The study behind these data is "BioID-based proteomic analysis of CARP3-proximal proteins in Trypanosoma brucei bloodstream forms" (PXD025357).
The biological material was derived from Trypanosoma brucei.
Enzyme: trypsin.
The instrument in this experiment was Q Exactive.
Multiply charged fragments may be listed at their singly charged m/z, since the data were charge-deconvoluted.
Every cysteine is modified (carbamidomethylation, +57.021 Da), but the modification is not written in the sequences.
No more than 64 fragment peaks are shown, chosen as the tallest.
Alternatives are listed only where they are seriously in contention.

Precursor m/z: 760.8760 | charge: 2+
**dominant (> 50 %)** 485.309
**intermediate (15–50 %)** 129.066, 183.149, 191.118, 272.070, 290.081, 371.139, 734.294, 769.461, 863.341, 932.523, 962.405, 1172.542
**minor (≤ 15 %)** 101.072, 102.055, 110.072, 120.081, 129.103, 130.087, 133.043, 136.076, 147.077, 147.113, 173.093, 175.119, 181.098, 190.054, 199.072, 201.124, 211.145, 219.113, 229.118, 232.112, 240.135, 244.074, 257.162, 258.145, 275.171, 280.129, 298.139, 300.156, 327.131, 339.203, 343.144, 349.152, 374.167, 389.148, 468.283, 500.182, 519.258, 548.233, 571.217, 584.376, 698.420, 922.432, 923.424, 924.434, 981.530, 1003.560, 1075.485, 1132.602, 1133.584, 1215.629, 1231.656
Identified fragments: 147.113 = y1+, 275.171 = y2+, 485.309 = y4+, 584.376 = y5+, 698.420 = y6+, 769.461 = y7+, 932.523 = y8+, 1003.560 = y9+, 1132.602 = y10+, 1231.656 = y11+, 290.081 = b2+, 389.148 = b3+, 129.103 = y1-H2O+, 130.087 = y1-NH3+, 257.162 = y2-H2O+, 258.145 = y2-NH3+, 468.283 = y4-NH3+, 272.070 = b2-H2O+, 371.139 = b3-H2O+, 500.182 = b4-H2O+, 571.217 = b5-H2O+, 102.055 = a1+, 183.149 = int. PL-CO, 201.124 = int. VE-CO, 211.145 = int. PL, 229.118 = int. VE, 300.156 = int. VEA, 339.203 = int. PLQ, 349.152 = int. YAN, 101.072 = Imm-Q, 133.043 = Imm-C(cam), 136.076 = Imm-Y
Assignment: ECVEAYANVPLQK - 0.99
Calculated mass: 1519.7341 Da
Share of listed intensity explained: 59%
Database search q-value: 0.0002
Organism: Trypanosoma brucei